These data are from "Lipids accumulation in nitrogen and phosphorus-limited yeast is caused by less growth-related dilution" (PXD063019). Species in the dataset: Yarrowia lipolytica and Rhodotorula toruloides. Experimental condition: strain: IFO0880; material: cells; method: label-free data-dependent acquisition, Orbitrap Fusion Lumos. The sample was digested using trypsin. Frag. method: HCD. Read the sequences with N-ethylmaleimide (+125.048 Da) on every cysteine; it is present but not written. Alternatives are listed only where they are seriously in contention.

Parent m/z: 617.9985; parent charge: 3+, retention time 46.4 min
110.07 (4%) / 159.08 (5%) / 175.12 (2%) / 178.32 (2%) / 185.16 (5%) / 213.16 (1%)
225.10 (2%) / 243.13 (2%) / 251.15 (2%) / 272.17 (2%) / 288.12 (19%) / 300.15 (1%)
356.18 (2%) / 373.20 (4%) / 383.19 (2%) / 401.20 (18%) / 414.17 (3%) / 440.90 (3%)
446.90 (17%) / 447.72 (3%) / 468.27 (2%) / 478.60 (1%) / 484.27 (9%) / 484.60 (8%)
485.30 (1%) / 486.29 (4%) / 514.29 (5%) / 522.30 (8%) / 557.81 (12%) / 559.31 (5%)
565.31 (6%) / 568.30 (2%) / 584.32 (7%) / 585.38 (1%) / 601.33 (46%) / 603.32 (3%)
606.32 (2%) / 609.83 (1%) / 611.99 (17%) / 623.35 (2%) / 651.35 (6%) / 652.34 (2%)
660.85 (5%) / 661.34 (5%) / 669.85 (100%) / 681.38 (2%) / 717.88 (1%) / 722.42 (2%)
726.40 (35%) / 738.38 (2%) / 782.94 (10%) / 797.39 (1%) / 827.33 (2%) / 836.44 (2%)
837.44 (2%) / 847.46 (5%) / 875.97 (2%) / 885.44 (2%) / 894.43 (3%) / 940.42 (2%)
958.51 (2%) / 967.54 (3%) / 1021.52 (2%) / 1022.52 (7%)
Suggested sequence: TGELIHSFPATNVGRPR
Confidence: 0.99
Next best: none in contention
Modified residues: none; Molecular formula: C81H130N26O24; Theoretical neutral mass: 1850.9751 Da; Error: -0.8 ppm; Explained intensity: 81%; Bonds covered: 11 of 16; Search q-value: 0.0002; Neutral mass: 1850.974 Da; Order not shown by the fragments: P9-V13, G14-R15
Assignments: imm H (110.07) | b2 (159.08) | y1 (175.12) | internal-HS (225.10) | internal-EL (243.13) | internal-IH (251.15) | y2 (272.17) | b3 (288.12) | internal-GEL (300.15) | a4 (373.20) | b4-H2O (383.19) | b4 (401.20) | y4-NH3 (468.27) | y9²⁺ (484.27) | y4 (485.30) | a5 (486.29) | b5 (514.29) | y14³⁺ (522.30) | y10²⁺ (557.81) | y15³⁺ (565.31) | y16³⁺ (584.32) | y11²⁺ (601.33) | precursor-H2O³⁺ (611.99) | a6 (623.35) | b6 (651.35) | y12-H2O²⁺ (660.85) | y12-NH3²⁺ (661.34) | y12²⁺ (669.85) | y6-NH3 (681.38) | y13-NH3²⁺ (717.88) | y13²⁺ (726.40) | b7 (738.38) | y14²⁺ (782.94) | y15²⁺ (847.46) | y16²⁺ (875.97) | b8 (885.44) | y9 (967.54)